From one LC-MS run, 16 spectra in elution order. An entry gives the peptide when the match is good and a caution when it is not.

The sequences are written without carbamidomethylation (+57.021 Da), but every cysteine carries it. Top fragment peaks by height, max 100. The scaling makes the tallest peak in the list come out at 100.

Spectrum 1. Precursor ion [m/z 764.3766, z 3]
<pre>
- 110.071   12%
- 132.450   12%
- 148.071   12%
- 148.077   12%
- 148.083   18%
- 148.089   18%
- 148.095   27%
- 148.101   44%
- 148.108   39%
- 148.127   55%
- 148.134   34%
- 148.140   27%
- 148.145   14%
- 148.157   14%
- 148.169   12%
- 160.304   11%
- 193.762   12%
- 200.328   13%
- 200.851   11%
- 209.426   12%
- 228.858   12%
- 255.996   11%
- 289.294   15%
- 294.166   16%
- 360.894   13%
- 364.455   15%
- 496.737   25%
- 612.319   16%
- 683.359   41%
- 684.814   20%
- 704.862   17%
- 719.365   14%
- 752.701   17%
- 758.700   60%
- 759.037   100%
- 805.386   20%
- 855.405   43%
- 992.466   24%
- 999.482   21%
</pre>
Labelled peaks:
  110.071 imm(H)
  294.166 b2
  496.737 y9++
  612.319 y5
  683.359 y6
  684.814 y12-NH3++
  758.700 p-NH3+++
  759.037 p-NH3+++ 13C
  855.405 y8
  992.466 y9
  999.482 y17++
Rank 1: RHPQHLHQQHHGDAAQHTR
P(correct): 90%
Alternative assignments: none close
PTMs: none
Precursor mass error: +0.1 ppm
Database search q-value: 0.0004

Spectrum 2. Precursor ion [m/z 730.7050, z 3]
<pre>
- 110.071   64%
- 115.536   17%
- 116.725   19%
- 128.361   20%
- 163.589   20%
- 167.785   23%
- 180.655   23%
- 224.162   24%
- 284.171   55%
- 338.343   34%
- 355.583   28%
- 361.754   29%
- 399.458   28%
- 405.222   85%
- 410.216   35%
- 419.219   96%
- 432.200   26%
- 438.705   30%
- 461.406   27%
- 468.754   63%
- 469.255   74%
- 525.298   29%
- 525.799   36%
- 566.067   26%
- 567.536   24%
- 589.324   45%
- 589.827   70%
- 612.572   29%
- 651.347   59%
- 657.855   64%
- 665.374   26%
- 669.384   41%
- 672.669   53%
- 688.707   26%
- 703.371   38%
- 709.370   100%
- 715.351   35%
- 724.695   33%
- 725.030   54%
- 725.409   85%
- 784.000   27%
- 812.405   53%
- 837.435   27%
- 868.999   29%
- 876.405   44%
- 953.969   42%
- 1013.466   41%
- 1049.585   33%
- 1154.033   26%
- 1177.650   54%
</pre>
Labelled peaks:
  110.071 imm(H)
  284.171 y2
  410.216 b8-H2O++
  419.219 b8++
  438.705 y8++
  468.754 b9++
  469.255 y5
  525.298 b10++
  525.799 b10++ 13C
  589.324 b11++
  657.855 b12++
  709.370 p-CH4SO+++
  715.351 y7-CH4SO
  724.695 p-H2O+++
  725.030 p-NH3+++
  812.405 y8-CH4SO
  837.435 b8
  876.405 y8
  953.969 b18++
  1013.466 y9
  1049.585 b10
  1177.650 b11
Rank 1: GRINATSHVIQHPM[Oxidation]YGAGHK
P(correct): 90%
Alternative assignments: none close
PTMs: oxidation on M14
Precursor mass error: +0.9 ppm
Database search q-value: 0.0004

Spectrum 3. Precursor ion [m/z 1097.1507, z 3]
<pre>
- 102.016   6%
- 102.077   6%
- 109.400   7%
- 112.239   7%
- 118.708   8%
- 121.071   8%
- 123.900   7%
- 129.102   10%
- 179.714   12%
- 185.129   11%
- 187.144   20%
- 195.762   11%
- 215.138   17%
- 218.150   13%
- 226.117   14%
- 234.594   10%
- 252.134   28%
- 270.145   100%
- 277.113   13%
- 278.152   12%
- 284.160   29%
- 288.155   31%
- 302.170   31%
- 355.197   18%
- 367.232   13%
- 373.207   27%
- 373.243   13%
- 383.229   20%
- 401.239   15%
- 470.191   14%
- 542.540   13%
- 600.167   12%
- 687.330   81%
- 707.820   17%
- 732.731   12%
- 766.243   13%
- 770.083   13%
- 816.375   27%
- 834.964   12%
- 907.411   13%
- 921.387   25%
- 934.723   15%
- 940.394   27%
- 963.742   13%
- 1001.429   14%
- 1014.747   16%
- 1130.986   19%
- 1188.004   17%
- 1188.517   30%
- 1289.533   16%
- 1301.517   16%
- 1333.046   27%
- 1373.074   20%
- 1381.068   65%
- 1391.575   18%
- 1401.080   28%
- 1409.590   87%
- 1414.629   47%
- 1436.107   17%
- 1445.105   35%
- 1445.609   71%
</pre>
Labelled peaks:
  129.102 y1-H2O
  185.129 int LA
  187.144 int TL-CO
  215.138 int TL
  218.150 y2
  226.117 int PQ
  270.145 b3-H2O
  284.160 int STL-H2O
  288.155 b3
  302.170 int STL
  355.197 int KPE
  373.207 int STLA
  373.243 a4
  383.229 b4-H2O
  401.239 b4
  470.191 int DEPQ
  687.330 y6
  707.820 y12++
  816.375 y7
  1001.429 y27+++
  1188.004 y20++
  1381.068 y24++
  1401.080 y25-NH3++
  1409.590 y25++
  1414.629 y12
  1436.107 y26-H2O++
  1445.105 y26++
  1445.609 y26++ 13C
Rank 1: VSTLAGPSSDDENEEESKPEKEDEPQEDAK
P(correct): 90%
Alternative assignments: none close
PTMs: none
Precursor mass error: +0.8 ppm
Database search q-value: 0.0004

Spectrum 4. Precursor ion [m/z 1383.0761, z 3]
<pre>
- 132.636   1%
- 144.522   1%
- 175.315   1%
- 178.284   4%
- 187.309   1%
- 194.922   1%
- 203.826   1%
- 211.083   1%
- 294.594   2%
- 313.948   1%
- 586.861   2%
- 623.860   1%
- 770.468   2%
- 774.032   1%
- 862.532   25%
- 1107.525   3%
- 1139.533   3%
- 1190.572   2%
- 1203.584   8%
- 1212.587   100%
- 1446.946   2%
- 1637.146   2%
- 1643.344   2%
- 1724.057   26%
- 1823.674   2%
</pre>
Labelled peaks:
  862.532 y15++
  1203.584 b20-H2O++
  1212.587 b20++
  1724.057 y15
Rank 1: TRPINPHSFEFLINEPNKCEKNIPFLVILISTTHK
P(correct): 60%
Alternative assignments: none of these - 40%

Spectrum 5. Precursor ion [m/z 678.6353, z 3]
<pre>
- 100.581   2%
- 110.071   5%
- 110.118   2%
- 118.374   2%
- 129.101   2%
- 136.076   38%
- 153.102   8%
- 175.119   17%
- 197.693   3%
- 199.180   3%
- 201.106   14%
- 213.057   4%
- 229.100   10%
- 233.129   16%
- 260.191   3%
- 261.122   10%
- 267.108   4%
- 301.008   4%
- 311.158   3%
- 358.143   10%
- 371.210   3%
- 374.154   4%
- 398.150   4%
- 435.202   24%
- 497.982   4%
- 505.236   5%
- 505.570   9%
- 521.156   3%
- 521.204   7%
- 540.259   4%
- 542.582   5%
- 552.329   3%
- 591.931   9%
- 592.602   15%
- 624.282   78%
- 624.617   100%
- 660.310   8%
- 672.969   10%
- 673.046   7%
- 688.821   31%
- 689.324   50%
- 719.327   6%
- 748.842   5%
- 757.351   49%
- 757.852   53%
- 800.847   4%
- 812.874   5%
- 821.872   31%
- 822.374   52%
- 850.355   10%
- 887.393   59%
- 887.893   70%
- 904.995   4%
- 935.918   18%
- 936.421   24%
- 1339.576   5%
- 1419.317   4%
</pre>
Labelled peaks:
  110.071 imm(H)
  136.076 imm(Y)
  175.119 y1
  233.129 a2
  261.122 b2
  358.143 b6++
  374.154 b3-H2O
  398.150 int MEH
  435.202 y3
  521.204 b4
  591.931 y14+++
  624.282 y15+++
  624.617 y15+++ 13C
  660.310 y10++
  688.821 y11++
  689.324 y11++ 13C
  748.842 y12-NH3++
  757.351 y12++
  757.852 y12++ 13C
  812.874 y13-H2O++
  821.872 y13++
  822.374 y13++ 13C
  850.355 y6
  887.393 y14++
  887.893 y14++ 13C
  935.918 y15++
  936.421 y15++ 13C
Rank 1: YPMEHGVVRDWNDMER
P(correct): 99%
Alternative assignments: none close
PTMs: none
Precursor mass error: -2.1 ppm
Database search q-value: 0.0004

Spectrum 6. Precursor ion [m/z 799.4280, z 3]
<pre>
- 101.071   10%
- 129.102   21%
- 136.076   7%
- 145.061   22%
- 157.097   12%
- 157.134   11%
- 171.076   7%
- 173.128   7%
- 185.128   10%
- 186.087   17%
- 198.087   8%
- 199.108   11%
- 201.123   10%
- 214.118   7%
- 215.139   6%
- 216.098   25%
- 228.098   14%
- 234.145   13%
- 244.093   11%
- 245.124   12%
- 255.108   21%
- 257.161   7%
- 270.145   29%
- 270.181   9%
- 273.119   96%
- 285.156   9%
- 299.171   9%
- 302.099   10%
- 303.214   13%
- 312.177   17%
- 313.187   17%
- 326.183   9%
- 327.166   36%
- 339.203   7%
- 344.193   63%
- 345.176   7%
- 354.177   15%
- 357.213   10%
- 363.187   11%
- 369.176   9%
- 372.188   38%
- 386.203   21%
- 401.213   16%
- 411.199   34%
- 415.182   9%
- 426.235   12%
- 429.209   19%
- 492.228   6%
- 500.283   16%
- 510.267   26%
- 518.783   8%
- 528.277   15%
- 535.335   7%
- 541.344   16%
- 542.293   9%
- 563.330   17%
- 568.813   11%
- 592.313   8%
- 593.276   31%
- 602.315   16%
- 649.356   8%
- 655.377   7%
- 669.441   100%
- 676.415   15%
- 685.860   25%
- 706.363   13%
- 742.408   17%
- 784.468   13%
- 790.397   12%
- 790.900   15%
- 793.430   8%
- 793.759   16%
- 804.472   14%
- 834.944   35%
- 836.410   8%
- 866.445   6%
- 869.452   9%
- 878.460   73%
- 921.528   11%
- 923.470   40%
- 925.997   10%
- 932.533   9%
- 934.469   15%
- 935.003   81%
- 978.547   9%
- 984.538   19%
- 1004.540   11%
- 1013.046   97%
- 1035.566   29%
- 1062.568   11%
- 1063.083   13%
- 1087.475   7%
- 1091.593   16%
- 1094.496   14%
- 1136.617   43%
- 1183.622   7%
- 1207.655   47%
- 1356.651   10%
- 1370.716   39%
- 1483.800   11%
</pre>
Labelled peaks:
  101.071 imm(Q)
  129.102 y1-H2O
  136.076 imm(Y)
  145.061 b2
  157.097 int GV
  173.128 int LS-CO
  186.087 int GQ
  198.087 b3-H2O
  201.123 int LS
  214.118 int GVG
  216.098 b3
  245.124 a4
  255.108 b4-H2O
  270.181 int GVL
  273.119 b4
  285.156 int GAGV
  299.171 int GQL
  303.214 y2
  313.187 int GVGV
  344.193 a5
  354.177 b5-H2O
  357.213 int GVLS
  372.188 b5
  386.203 int LSGQ
  401.213 a6
  411.199 b6-H2O
  429.209 b6
  500.283 a7
  510.267 b7-H2O
  528.277 b7
  568.813 y11++
  669.441 y6
  685.860 y13++
  742.408 y14++
  784.468 y7
  793.430 p-H2O+++
  793.759 p-NH3+++
  834.944 y16++
  869.452 y17-H2O++
  878.460 y17++
  921.528 y8
  925.997 y18-H2O++
  935.003 y18++
  978.547 y9
  984.538 y19++
  1004.540 y20-NH3++
  1013.046 y20++
  1035.566 y10
  1136.617 y11
  1207.655 y12
  1370.716 y13
  1483.800 y14
Rank 1: SGAGVGVLSGQLYATGGHDGPLVRK
P(correct): 99%
Alternative assignments: none close
PTMs: none
Precursor mass error: +0.6 ppm
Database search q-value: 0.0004

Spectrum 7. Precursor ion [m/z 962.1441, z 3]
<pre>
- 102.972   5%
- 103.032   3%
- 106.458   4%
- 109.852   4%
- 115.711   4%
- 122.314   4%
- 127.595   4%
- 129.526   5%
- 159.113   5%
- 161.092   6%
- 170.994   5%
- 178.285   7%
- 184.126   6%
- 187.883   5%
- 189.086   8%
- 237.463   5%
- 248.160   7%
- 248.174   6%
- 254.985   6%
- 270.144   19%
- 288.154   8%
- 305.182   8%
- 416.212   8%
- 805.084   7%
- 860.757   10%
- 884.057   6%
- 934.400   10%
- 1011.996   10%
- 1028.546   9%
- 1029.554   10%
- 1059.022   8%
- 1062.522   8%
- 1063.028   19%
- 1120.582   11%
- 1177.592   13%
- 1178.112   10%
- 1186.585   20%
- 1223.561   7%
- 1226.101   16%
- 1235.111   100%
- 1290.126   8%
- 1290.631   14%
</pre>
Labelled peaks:
  161.092 a2
  189.086 b2
  248.160 y2
  270.144 b3-H2O
  288.154 b3
  416.212 b4
  934.400 y9
  1011.996 y19++
  1062.522 y20++
  1063.028 y20++ 13C
  1186.585 y22++
  1226.101 y23-H2O++
  1235.111 y23++
  1290.126 y24-H2O++
  1290.631 y24-NH3++
Rank 1: TSVQPTFTASQYRALSVLGCGHTSSTK
P(correct): 90%
Alternative assignments: none close
PTMs: only the fixed ones
Precursor mass error: -2.8 ppm
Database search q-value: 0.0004

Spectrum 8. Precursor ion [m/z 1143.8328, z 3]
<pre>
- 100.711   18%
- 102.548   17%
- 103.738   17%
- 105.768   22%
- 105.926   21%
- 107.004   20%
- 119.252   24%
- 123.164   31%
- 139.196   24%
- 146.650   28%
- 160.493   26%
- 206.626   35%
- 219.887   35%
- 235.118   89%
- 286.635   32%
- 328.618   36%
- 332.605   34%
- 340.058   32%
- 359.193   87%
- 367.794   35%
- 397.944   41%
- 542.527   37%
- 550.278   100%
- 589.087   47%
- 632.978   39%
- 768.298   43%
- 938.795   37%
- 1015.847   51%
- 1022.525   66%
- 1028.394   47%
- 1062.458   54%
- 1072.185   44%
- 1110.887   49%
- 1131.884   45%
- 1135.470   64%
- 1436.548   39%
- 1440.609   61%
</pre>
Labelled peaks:
  359.193 y3
  550.278 b5
  1028.394 y19++
  1062.458 y30+++
  1440.609 y27++
Rank 1: MLPHAPGVQMQAIPEDAVHEDSGDEDGEDPDK
P(correct): 60%
Alternative assignments: none of these - 40%

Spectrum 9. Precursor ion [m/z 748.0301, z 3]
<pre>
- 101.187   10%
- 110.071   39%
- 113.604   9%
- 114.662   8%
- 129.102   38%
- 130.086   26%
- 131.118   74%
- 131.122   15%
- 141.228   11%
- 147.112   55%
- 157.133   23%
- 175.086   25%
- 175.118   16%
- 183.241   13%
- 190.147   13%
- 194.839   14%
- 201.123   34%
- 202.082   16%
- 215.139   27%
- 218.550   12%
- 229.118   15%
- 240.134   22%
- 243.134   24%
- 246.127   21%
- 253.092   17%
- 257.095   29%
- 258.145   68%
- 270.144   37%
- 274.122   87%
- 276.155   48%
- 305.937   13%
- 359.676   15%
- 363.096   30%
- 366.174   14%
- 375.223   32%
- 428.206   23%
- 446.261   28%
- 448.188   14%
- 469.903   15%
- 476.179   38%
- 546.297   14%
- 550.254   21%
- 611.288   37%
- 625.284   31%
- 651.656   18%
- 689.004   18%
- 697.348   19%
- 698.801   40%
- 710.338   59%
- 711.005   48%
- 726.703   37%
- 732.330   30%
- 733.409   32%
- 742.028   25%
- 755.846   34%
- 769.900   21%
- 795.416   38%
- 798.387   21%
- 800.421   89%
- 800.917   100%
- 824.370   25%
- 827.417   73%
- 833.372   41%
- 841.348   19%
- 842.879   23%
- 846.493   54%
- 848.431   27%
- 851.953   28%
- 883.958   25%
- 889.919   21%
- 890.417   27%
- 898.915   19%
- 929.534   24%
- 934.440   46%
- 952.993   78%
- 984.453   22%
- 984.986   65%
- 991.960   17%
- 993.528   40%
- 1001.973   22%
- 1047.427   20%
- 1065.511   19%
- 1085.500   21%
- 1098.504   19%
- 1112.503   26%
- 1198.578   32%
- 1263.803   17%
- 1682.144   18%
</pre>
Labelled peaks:
  110.071 imm(H)
  129.102 y1-H2O
  130.086 y1-NH3
  147.112 y1
  246.127 a2
  258.145 y2-H2O
  274.122 b2
  276.155 y2
  363.096 int CSD
  366.174 int DIH
  375.223 y3
  446.261 y4
  448.188 a4
  476.179 b4
  625.284 b11++
  698.801 b12++
  710.338 y19+++
  726.703 p-CH4SO+++
  733.409 y7
  742.028 p-H2O+++
  795.416 y15-CH4SO++
  827.417 y15++
  833.372 b15-H2O++
  841.348 b7
  846.493 y8
  851.953 y16-CH4SO++
  883.958 y16++
  889.919 b16-H2O++
  890.417 b16-H2O++ 13C
  898.915 b16++
  929.534 y9-CH4SO
  934.440 b17++
  952.993 y18-CH4SO++
  984.986 y18++
  993.528 y9
  1112.503 b10
Rank 1: LCSDIHDTLGHM[Oxidation]LSSLAVEK
P(correct): 99%
Alternative assignments: none close
PTMs: oxidation on M12
Precursor mass error: -3.8 ppm
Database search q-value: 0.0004

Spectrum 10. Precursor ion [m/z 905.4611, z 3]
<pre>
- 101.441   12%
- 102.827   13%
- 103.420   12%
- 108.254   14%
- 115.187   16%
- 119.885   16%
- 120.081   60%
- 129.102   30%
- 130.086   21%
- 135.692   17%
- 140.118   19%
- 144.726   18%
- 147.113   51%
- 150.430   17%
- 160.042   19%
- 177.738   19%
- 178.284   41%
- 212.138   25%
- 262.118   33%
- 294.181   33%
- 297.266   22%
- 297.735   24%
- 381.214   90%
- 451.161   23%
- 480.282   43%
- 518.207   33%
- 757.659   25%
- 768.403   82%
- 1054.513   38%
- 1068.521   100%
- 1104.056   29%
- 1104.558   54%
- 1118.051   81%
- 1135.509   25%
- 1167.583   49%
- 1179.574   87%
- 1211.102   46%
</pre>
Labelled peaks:
  120.081 imm(F)
  129.102 y1-H2O
  130.086 y1-NH3
  147.113 y1
  294.181 y2
  381.214 y3
  480.282 y4
  768.403 y13++
  1068.521 b19++
  1104.056 y19++
  1104.558 y19++ 13C
  1118.051 b20++
  1167.583 b21++
  1179.574 b11
  1211.102 b22++
Rank 1: NAQPPIRDATDLRENMQNAVVSFK
P(correct): 90%
Alternative assignments: none close
PTMs: none
Precursor mass error: +0.3 ppm
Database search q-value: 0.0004

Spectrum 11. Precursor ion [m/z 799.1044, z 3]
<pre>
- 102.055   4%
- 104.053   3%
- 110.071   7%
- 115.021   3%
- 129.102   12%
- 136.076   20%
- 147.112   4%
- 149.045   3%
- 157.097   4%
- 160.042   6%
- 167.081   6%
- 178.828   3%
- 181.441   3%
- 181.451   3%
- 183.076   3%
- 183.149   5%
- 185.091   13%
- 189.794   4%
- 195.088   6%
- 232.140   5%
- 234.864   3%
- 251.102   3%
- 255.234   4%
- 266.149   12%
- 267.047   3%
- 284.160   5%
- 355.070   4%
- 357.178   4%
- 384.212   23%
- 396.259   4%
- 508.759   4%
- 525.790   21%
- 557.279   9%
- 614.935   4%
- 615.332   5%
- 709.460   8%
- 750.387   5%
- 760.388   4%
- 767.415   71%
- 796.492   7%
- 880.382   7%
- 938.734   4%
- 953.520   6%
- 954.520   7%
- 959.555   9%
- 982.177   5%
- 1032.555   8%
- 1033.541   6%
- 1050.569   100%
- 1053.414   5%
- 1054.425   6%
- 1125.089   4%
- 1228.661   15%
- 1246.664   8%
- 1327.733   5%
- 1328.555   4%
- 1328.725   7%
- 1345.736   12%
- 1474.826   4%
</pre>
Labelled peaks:
  102.055 imm(E)
  110.071 imm(H)
  136.076 imm(Y)
  157.097 int PS-CO
  167.081 int PS-H2O
  185.091 int PS
  195.088 int HG
  232.140 y2
  251.102 int SY
  266.149 b3-NH3
  284.160 int SVP
  384.212 y7++
  396.259 b4
  525.790 y10++
  557.279 y5
  709.460 b7
  750.387 y7-NH3
  767.415 y7
  796.492 b8
  953.520 y9
  954.520 b19-H2O++
  959.555 b9
  1032.555 y10-H2O
  1033.541 y10-NH3
  1050.569 y10
  1228.661 b12-H2O
  1246.664 b12
  1327.733 b13-H2O
  1328.725 b13-H2O 13C
  1345.736 b13
Rank 1: KPGISLLSYEASVPSVPISTHGR
P(correct): 90%
Alternative assignments: none close
PTMs: none
Precursor mass error: +0.3 ppm
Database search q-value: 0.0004

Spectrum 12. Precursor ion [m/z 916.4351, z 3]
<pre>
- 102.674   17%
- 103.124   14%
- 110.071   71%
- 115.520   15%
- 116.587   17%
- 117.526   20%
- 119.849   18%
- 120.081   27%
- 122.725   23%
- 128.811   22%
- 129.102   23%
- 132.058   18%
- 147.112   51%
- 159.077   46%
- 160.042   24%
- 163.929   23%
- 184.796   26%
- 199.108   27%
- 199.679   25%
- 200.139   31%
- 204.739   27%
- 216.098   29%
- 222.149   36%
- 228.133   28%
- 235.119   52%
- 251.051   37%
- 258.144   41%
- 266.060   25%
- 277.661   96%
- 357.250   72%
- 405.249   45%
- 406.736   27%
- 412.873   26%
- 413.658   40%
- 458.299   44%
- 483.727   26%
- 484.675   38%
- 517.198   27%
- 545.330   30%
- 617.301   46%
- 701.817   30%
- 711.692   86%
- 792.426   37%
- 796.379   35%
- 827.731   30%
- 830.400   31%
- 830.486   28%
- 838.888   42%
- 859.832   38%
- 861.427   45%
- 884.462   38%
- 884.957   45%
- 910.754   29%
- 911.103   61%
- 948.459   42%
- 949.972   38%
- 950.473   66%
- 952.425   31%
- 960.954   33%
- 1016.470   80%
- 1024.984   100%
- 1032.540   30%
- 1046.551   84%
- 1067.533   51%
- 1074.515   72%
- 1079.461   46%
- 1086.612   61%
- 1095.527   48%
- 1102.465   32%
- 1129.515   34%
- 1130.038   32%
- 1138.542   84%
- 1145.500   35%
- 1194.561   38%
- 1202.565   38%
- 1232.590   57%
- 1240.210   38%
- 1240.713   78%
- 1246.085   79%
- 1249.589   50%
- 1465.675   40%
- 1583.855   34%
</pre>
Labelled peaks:
  110.071 imm(H)
  120.081 imm(F)
  129.102 y1-H2O
  147.112 y1
  357.250 y3
  458.299 y4
  701.817 b13++
  861.427 y8
  884.462 y16++
  884.957 y16++ 13C
  910.754 p-NH3+++
  948.459 y9
  949.972 y17++
  950.473 y17++ 13C
  1079.461 b10
  1095.527 y10
  1145.500 b21++
  1232.590 y11
Rank 1: [Gln->pyro-Glu]-QPFSGDPHMVSVHIHFSNSSDTPIK
P(correct): 90%
Alternative assignments: none close
PTMs: cyclisation to pyroglutamate on the N-terminus
Precursor mass error: +0.9 ppm
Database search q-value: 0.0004

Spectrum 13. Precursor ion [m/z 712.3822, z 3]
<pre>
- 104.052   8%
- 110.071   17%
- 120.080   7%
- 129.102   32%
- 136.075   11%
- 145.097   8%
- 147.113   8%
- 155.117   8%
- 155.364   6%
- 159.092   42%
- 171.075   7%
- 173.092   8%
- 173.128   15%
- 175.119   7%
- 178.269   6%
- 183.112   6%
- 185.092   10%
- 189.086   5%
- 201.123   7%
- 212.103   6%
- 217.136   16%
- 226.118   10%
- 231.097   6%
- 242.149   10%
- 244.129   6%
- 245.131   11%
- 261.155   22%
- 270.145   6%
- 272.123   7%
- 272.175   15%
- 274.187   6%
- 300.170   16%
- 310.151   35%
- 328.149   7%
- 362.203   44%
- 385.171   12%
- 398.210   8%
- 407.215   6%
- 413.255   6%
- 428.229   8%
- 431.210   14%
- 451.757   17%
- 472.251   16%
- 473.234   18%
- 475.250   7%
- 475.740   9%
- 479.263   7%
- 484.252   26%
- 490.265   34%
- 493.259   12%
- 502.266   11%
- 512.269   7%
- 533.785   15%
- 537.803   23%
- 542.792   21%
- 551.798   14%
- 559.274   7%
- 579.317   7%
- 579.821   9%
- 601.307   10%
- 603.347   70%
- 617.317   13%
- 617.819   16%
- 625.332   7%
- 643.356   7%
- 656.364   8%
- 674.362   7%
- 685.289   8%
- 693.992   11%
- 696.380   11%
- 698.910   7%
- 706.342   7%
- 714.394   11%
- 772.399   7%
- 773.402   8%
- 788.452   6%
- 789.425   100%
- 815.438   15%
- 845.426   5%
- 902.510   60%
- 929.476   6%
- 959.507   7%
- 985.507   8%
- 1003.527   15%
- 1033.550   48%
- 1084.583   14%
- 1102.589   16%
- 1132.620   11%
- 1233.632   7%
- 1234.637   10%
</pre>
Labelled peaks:
  104.052 imm(M)
  110.071 imm(H)
  129.102 y1-H2O
  136.075 imm(Y)
  145.097 a2
  147.113 y1
  159.092 imm(W)
  171.075 int TS-H2O
  173.092 b2
  173.128 int TV-CO
  183.112 int TV-H2O
  189.086 int TS
  201.123 int TV
  217.136 int ML-CO
  242.149 int LQ
  244.129 y2-NH3
  245.131 int ML
  261.155 y2
  272.175 int LW-CO
  300.170 int LW
  310.151 b3
  362.203 y3
  413.255 int LWL
  428.229 int WLQ
  431.210 int MLW
  451.757 y7++
  472.251 y4-H2O
  473.234 y4-NH3
  490.265 y4
  493.259 b9-H2O++
  502.266 b9++
  542.792 b10-H2O++
  551.798 b10++
  601.307 b5
  603.347 y5
  617.317 b11++
  617.819 b11++ 13C
  696.380 b6-H2O
  714.394 b6
  772.399 y6-NH3
  789.425 y6
  815.438 b7
  902.510 y7
  929.476 b16-NH3++
  985.507 b9-H2O
  1003.527 b9
  1033.550 y8
  1084.583 b10-H2O
  1102.589 b10
  1132.620 y9
  1233.632 b11
  1234.637 b11 13C
Rank 1: TAHYKLTSTVMLWLQTNK
P(correct): 99%
Alternative assignments: none close
PTMs: none
Precursor mass error: +0.1 ppm
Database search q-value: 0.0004

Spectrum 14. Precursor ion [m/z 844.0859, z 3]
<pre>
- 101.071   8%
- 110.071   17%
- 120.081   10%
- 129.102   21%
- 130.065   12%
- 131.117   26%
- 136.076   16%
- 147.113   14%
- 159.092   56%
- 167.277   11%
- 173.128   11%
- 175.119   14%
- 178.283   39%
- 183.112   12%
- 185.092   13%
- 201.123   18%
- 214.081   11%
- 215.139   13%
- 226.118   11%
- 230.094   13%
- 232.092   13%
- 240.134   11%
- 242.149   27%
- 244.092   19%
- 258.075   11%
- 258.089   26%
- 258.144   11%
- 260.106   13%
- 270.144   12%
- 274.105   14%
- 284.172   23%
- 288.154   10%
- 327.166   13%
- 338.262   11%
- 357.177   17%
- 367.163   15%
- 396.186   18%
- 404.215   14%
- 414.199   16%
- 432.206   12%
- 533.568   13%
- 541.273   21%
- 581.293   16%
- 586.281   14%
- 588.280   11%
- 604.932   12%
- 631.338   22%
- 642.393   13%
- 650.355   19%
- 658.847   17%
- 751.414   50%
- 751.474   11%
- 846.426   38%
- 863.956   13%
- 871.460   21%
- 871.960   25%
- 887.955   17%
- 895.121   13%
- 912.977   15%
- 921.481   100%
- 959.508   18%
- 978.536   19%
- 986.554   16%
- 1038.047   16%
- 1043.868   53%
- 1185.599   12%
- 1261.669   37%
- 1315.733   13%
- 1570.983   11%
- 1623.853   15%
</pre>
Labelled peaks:
  101.071 imm(Q)
  110.071 imm(H)
  129.102 y1-H2O
  147.113 y1
  159.092 imm(W)
  214.081 b3-H2O
  232.092 b3
  258.144 y2-NH3
  270.144 int SLS-H2O
  274.105 int GDT
  288.154 int SLS
  327.166 b4-H2O
  367.163 int PPGD
  404.215 y3
  414.199 b5-H2O
  432.206 b5
  541.273 y4
  581.293 int PPGDTL
  631.338 y10++
  751.414 y6
  863.956 y15-H2O++
  912.977 y16-NH3++
  921.481 y16++
  978.536 y8
  1261.669 y10
Rank 1: SGSLSPCPPGDTLPWNLPLHEQK
P(correct): 90%
Alternative assignments: none close
PTMs: only the fixed ones
Precursor mass error: +1.4 ppm
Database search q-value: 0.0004

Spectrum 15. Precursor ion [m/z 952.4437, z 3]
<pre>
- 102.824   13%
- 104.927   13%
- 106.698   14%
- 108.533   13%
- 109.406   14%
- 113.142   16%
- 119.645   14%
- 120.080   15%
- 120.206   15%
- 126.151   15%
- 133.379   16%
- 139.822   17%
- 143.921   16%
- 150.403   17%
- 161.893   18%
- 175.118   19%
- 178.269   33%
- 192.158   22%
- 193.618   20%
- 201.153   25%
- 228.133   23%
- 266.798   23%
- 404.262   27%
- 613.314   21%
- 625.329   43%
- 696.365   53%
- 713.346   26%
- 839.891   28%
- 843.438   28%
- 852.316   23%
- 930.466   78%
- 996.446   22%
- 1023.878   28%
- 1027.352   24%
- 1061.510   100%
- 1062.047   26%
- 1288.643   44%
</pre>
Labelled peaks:
  120.080 imm(F)
  175.118 y1
  228.133 int GGI
  625.329 y5
  696.365 y6
  843.438 y7
  930.466 y8
  1061.510 y9
  1288.643 y12
Rank 1: ASSPNSTVSNTSTEGFGGIMSFASSLYR
P(correct): 90%
Alternative assignments: none close
PTMs: none
Precursor mass error: +0.5 ppm
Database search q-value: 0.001

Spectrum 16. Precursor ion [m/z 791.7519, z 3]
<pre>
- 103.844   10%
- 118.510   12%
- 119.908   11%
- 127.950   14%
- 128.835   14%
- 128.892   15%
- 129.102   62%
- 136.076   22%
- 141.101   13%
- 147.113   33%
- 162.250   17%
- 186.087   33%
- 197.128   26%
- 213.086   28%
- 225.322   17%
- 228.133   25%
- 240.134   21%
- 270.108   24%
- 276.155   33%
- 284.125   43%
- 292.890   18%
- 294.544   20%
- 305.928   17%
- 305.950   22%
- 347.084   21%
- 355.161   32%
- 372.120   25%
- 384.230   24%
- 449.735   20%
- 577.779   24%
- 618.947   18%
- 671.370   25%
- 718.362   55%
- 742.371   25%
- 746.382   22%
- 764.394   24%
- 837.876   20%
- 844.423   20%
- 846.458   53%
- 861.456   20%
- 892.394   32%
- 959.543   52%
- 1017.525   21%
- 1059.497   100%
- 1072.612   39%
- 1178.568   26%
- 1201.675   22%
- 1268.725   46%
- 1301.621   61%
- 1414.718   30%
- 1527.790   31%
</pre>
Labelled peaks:
  129.102 y1-H2O
  147.113 y1
  276.155 y2
  718.362 y6
  742.371 b6
  764.394 b13++
  846.458 y7
  959.543 y8
  1059.497 b9
  1072.612 y9
  1201.675 y10
  1301.621 b11
  1414.718 b12
  1527.790 b13
Rank 1: ERVDELTTDLEILKAEIEEK
P(correct): 90%
Alternative assignments: none close
PTMs: none
Precursor mass error: +0.7 ppm
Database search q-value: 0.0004

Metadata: Taxonomy: Homo sapiens. Sample conditions: run type: fraction series; material: purified dynactin complex from brain; treatment: BS3 crosslinking; dose: 1.5 mM BS3; time: 2 hours crosslinking at 4 °C; extract: peptide size exclusion crosslink enrichment; fraction: SEC fraction 10. Proteolysis: trypsin. The instrument in this experiment was Orbitrap Fusion Lumos.